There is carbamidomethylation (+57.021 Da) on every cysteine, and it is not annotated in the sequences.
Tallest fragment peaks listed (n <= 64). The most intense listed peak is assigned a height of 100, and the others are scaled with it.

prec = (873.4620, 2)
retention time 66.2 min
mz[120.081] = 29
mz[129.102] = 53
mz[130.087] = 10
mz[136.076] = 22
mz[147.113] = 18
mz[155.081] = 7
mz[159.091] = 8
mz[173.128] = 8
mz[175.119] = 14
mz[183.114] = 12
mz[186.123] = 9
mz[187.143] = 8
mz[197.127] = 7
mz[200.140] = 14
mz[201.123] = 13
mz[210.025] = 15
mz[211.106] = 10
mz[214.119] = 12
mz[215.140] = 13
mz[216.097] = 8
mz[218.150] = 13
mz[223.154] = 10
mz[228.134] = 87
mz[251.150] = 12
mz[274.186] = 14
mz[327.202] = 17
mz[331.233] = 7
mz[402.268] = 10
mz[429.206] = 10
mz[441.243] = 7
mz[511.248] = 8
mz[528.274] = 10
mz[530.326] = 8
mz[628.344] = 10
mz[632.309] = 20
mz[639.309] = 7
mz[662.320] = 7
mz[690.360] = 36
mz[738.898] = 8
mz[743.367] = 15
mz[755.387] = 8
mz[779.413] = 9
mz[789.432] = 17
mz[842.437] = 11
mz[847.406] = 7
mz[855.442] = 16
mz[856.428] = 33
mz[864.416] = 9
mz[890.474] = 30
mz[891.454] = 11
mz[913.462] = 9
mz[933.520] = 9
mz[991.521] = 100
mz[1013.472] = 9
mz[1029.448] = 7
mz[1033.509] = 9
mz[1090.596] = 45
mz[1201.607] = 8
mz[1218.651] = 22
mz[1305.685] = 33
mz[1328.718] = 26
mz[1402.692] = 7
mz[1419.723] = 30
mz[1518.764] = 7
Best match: LNVNSQVTTVCQALAK [very strong, 99%]
Elemental formula: C73H128N22O25S; Mass error: -2.7 ppm; Matched intensity: 61%; Source protein: Palmitoyl-protein thioesterase 1 (PPT1, P50897); Location: 86-101; Observed mass: 1744.909 Da; Stretches of unproven order: L1-N2
Peak labels: 129.102 y1-H2O, 130.087 y1-NH3, 147.113 y1, 186.123 int(NV-CO), 200.140 a2, 201.123 y2-NH3, 211.106 b2-NH3, 214.119 int(NV), 216.097 int(SQ), 218.150 y2, 228.134 b2, 327.202 b3, 331.233 y3, 402.268 y4, 429.206 int(VNSQ), 441.243 b4, 511.248 b5-NH3, 528.274 b5, 530.326 y5, 639.309 b6-NH3, 690.360 y6, 789.432 y7, 890.474 y8, 991.521 y9, 1090.596 y10, 1201.607 y11-NH3, 1218.651 y11, 1305.685 y12, 1402.692 y13-NH3, 1419.723 y13

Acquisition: The sample is from Homo sapiens. Experimental condition: material: lung tissue; clinical group: lung adenocarcinoma tumor; method: nanoLC-MS/MS, Q Exactive Plus, data-dependent, label-free. Frag. method: HCD.